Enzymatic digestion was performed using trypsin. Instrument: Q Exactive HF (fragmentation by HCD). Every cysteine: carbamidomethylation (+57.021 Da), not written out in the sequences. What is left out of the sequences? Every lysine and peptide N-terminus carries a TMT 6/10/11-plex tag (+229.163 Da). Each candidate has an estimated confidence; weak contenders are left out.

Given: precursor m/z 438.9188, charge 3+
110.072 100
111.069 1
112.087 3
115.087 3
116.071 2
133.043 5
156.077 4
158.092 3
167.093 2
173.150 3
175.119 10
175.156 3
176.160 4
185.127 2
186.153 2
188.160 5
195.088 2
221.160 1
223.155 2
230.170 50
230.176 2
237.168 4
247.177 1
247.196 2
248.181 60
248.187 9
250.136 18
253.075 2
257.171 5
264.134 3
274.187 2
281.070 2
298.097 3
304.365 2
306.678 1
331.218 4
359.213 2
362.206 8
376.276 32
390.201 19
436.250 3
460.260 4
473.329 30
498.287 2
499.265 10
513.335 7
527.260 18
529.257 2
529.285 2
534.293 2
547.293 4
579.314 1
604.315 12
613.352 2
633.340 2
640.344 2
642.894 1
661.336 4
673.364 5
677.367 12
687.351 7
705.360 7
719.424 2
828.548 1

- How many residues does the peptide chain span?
  Number of residues: 8.

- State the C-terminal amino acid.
  Lysine (K)

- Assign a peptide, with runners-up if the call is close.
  {"TESGTHPK": 0.99}

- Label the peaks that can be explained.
  - 110.072: imm H
- 230.170: intact tag
- 376.276: y1
- 473.329: y2
- 677.367: a5
- 604.315: b4
- 687.351: b5-H2O
- 705.360: b5
- 237.168: y2^2
- 547.293: b3
- 331.218: b1
- 460.260: b2
- 529.285: b3-H2O

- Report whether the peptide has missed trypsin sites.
  Missed cleavages: none.